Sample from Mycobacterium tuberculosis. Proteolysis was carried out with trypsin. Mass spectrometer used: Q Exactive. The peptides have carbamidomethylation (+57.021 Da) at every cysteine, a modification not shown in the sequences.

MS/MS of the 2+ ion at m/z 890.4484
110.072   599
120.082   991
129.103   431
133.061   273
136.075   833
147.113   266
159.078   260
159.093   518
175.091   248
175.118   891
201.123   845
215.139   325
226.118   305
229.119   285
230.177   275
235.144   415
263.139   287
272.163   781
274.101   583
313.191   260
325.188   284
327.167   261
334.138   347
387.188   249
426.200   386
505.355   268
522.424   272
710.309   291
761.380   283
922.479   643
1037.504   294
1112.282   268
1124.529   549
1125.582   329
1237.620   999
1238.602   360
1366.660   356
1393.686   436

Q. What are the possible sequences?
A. {"TGDLGVISDGELFIMGR": 0.99}

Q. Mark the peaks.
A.
- 120.082: F immonium
- 159.078: b2
- 175.118: y1
- 274.101: b3
- 387.188: b4
- 426.200: b5-H2O
- 922.479: y8
- 1037.504: y9
- 1124.529: y10
- 1237.620: y11